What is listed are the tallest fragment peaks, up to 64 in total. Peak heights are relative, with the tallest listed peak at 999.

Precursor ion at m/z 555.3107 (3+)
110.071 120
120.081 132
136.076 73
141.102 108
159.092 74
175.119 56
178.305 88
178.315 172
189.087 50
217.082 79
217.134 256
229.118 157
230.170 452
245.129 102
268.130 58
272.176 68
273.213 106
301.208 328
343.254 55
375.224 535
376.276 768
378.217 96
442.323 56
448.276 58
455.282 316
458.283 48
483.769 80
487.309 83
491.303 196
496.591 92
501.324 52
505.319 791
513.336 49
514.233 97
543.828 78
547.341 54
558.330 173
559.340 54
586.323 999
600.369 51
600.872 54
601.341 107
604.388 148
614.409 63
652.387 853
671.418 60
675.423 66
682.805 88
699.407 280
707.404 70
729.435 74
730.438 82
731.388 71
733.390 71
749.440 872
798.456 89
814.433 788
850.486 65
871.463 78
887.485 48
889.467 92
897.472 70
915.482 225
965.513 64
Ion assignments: y1 (376.276); y2 (505.319); y3 (652.387); y4 (749.440); y4++ (375.224); y5 (850.486); y6 (965.513); b1 (301.208); b3 (455.282); b4 (586.323); b5 (699.407); b6 (814.433); b7 (915.482); y2-H2O (487.309); b7-H2O (897.472); a1 (273.213); a4 (558.330); a7 (887.485); internal-DT-CO (189.087); internal-DT (217.082); internal-PF-CO (217.134); internal-LD (229.118); internal-PF (245.129); internal-PGMLD (514.233); immonium F (120.081); intact tag (230.170)
Interpretation: [TMT6plex]-APGMLDTPFEK[TMT6plex]
Est. probability: 0.99
PTMs: a TMT 6/10/11-plex tag on the N-terminus and a TMT 6/10/11-plex tag on K11 | Calculated mass: 1662.9057 Da | Cleavages seen: 9 of 10 | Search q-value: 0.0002 | Source protein: Bifunctional TH2 protein, mitochondrial (TH2, F4KFT7) | Protein positions: 189-199 | Observed mass: 1662.910 Da

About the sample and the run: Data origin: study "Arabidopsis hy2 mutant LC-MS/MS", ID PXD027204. Species: Arabidopsis thaliana. The study asks how the phytochromobilin synthase gene HY2 takes part in the salt stress response of Arabidopsis. Seedlings of wild type (Col-4) and the hy2 mutant were treated with 200 mM NaCl or water (mock) for 5 h. Proteins were compared by TMT6-labelled quantitative proteomics with peptide pre-fractionation. Proteolysis: trypsin. Fragmentation: HCD; instrument: Orbitrap Fusion Lumos.